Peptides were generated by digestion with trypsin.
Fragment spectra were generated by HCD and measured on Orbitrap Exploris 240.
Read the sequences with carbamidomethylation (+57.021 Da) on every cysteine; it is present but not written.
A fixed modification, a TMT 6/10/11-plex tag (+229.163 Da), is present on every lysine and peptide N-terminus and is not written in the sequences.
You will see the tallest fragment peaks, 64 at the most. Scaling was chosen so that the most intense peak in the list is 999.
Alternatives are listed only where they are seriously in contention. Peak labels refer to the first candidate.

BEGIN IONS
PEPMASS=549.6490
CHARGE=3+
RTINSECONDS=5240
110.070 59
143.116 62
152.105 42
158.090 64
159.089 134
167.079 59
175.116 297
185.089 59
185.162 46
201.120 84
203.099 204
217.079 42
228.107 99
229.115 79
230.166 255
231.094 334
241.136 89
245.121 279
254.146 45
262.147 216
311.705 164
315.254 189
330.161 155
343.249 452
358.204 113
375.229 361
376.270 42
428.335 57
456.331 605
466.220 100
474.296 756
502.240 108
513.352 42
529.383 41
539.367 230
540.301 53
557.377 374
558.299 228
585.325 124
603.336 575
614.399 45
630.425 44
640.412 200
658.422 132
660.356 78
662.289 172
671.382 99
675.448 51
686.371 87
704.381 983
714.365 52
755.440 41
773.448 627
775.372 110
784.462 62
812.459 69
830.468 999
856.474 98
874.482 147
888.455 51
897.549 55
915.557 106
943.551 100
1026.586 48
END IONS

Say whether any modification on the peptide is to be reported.
No, there is none to report.

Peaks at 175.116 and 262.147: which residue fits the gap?
Difference 87.031, in line with serine (S) (residue mass 87.032).

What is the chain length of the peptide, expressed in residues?
Residue count: 13.

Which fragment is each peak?
175.116 (y1 +R) | 262.147 (y2 +S) | 375.229 (y3 +I) | 474.296 (y4 +V) | 603.336 (y5 +E) | 704.381 (y6 +T) | 874.482 (y8 +GL) | 343.249 (b1 +I) | 456.331 (b2 +L) | 557.377 (b3 +T) | 658.422 (b4 +T) | 773.448 (b5 +D) | 830.468 (b6 +G) | 943.551 (b7 +L) | 158.090 (y1-NH3) | 245.121 (y2-NH3) | 358.204 (y3-NH3) | 585.325 (y5-H2O) | 686.371 (y6-H2O) | 856.474 (y8-H2O) | 539.367 (b3-H2O) | 640.412 (b4-H2O) | 755.440 (b5-H2O) | 812.459 (b6-H2O) | 1026.586 (b8-H2O) | 315.254 (a1) | 428.335 (a2) | 529.383 (a3) | 630.425 (a4) | 915.557 (a7) | 185.089 (int. TT-H2O) | 201.120 (int. IS) | 203.099 (int. TT) | 217.079 (int. TD) | 229.115 (int. EV) | 231.094 (int. TE) | 330.161 (int. TEV) | 230.166 (whole tag)

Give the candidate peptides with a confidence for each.
ILTTDGLTEVISR
Confidence: firm
Lower-ranked matches: -